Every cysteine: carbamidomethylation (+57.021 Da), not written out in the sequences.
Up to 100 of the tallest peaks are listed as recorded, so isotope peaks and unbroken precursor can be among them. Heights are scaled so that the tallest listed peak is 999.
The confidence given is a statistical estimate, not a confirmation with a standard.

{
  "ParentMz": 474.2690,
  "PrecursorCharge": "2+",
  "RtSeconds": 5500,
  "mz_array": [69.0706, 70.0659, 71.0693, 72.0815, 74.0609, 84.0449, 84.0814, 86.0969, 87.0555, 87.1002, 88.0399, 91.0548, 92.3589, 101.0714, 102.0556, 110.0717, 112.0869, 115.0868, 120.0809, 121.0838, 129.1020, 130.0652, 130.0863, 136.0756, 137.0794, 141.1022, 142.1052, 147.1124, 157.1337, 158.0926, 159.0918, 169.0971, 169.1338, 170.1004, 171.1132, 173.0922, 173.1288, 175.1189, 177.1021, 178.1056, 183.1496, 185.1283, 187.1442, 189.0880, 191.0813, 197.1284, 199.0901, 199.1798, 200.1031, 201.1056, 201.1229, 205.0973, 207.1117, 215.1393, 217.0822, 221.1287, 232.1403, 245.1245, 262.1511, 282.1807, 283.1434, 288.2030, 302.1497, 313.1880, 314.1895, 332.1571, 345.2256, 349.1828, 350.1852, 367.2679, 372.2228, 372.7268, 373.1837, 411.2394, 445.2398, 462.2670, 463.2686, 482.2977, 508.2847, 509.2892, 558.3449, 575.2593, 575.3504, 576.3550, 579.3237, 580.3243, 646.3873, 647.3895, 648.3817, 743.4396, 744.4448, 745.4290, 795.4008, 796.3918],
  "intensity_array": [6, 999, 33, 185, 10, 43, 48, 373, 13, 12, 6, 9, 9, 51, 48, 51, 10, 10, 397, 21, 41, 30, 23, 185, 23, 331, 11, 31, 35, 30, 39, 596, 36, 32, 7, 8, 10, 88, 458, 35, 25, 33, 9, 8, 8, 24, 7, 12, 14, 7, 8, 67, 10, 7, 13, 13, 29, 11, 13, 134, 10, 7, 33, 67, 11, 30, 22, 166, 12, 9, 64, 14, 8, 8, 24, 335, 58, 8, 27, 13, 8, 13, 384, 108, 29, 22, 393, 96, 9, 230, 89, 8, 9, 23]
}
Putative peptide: GFPAILSSR - 99%
Modified residues: none; Calculated mass: 946.5236 Da; Precursor mass error: -0.2 ppm; Explained intensity: 80%; From protein: Uncharacterized protein (LOC100800889, I1KYX2); Location: 74-82; Precursor neutral mass: 946.523 Da
Marked peaks: P immonium at 70.0659, P immonium+i at 71.0693, L/I immonium at 86.0969, L/I immonium+i at 87.1002, R-NH3 immonium at 112.0869, F immonium at 120.0809, F immonium+i at 121.0838, int PA-CO at 141.1022, int PA-CO+i at 142.1052, y1-NH3 at 158.0926, int PA at 169.0971, int PA+i at 170.1004, int LS-CO at 173.1288, y1 at 175.1189, a2 at 177.1021, a2+i at 178.1056, int LS at 201.1229, b2 at 205.0973, y2-NH3 at 245.1245, y2 at 262.1511, int PAI at 282.1807, b3 at 302.1497, y3-NH3 at 332.1571, y3 at 349.1828, y3+i at 350.1852, y7²⁺ at 372.2228, y7²⁺+i at 372.7268, b4 at 373.1837, y4-NH3 at 445.2398, y4 at 462.2670, y4+i at 463.2686, int PAILS at 482.2977, y5 at 575.3504, y5+i at 576.3550, y6 at 646.3873, y6+i at 647.3895, y7 at 743.4396, y7+i at 744.4448
Probably co-isolated: IAQIPVSEAYLGR/3 at m/z 472.93, with b2 at 185.1283, y2 at 232.1403, b3 at 313.1880, y3 at 345.2256, y4 at 508.2847, y5 at 579.3237, y7 at 795.4008

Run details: This sample is of Glycine max origin. Sample details: material: leaf; setting: growth chamber, vermiculite; time: 28 days after planting. Proteolysis: trypsin. These spectra were measured on Q Exactive HF.